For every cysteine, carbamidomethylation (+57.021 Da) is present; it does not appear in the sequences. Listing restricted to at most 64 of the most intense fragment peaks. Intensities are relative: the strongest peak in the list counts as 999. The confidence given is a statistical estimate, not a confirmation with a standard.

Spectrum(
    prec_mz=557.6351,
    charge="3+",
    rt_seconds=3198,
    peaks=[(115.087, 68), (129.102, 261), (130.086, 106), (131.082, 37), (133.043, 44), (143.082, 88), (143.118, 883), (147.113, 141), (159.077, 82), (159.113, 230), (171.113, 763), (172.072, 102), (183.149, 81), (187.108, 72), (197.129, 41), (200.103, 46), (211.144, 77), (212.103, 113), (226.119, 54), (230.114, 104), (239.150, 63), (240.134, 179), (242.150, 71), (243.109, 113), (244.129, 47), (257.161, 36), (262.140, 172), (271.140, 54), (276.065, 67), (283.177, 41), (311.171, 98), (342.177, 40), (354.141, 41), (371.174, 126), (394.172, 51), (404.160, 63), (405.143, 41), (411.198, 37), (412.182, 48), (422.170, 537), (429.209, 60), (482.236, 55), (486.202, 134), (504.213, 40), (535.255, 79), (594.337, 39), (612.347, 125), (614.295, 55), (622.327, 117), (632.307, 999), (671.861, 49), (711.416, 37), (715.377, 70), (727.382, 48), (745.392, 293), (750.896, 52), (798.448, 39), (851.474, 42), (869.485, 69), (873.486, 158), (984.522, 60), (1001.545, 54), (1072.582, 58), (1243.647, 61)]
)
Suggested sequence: VAASVGNAQKLPICDK 99%
Modified residues: only the fixed ones
Error: +0.8 ppm
Bonds covered: 13 of 15
Taxon: Mus musculus
Ions assigned:
y1	147.113
y2	262.140
y3	422.170
y4	535.255
y5	632.307
y6	745.392
y7	873.486
y8	1001.545
y9	1072.582
y11	1243.647
y11++	622.327
y12++	671.861
y13++	715.377
y14++	750.896
b2	171.113
b3	242.150
y1-H2O	129.102
y1-NH3	130.086
y2-H2O	244.129
y3-H2O	404.160
y3-NH3	405.143
y5-H2O	614.295
y6-H2O	727.382
y8-NH3	984.522
b4-H2O	311.171
a2	143.118
internal AA-CO	115.087
internal AS-CO	131.082
internal AA	143.082
internal AS	159.077
internal SV-CO	159.113
internal GN	172.072
internal LP-CO	183.149
internal SV	187.108
internal AQ	200.103
internal LP	211.144
internal AAS-H2O	212.103
internal AAS	230.114
internal GNA	243.109
internal QK	257.161
internal VGN	271.140
internal CD	276.065
internal VGNA	342.177
internal PIC	371.174
internal PICD	486.202
immonium C(cam)	133.043

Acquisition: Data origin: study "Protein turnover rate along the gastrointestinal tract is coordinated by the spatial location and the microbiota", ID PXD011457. The biological material was derived from Mus musculus. Recorded for this sample: fraction: SAX fraction pH 11. Proteins were cut into peptides with trypsin. Precursor fragmentation: HCD.